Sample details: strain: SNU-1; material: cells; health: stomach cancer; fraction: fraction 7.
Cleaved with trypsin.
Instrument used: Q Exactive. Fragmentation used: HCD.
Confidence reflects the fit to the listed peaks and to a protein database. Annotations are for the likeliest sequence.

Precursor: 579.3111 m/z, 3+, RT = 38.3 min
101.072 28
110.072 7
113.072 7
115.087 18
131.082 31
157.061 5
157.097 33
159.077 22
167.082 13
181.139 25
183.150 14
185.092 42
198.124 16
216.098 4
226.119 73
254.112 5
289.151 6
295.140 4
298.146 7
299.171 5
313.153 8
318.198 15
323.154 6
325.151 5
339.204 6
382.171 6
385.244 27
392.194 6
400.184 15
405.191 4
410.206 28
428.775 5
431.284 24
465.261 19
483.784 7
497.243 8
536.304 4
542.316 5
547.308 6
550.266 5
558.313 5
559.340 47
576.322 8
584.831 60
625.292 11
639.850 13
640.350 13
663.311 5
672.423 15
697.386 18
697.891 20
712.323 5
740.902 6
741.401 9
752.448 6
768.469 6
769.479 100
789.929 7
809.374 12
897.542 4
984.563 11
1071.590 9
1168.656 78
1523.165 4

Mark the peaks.
- y6, 769.479
- y10, 1168.656
- internal-PQ, 226.119
- y10(2+), 584.831
- y4, 559.340
- internal-SP, 185.092
- internal-SP-CO, 157.097
- a2, 131.082
- internal-PSPQ, 410.206
- immonium Q, 101.072
- y6(2+), 385.244
- y1, 181.139
- y3, 431.284
- b2, 159.077
- y12(2+) isotope, 697.891
- y12(2+), 697.386
- internal-PQ-CO, 198.124
- internal-QPSS, 400.184
- y5, 672.423
- y2, 318.198
- y11-NH3(2+), 640.350
- y11-H2O(2+), 639.850
- internal-SP-H2O, 167.082
- internal-PQPSSQ, 625.292
- y8, 984.563
- y13(2+) isotope, 741.401
- internal-SPQ, 313.153
- y10-NH3(2+), 576.322
- immonium H, 110.072
- y8-H2O(2+), 483.784
- y6-NH3, 752.448
- internal-QPL, 339.204
- y13(2+), 740.902
- y4-NH3, 542.316
- b4-H2O, 325.151
- b6-H2O, 550.266
- internal-SQ, 216.098
- internal-SPQ-H2O, 295.140
- y9(2+), 536.304
- y7, 897.542

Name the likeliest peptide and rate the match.
ASPSPQPSSQPLQIHR[+6.0201] (99%)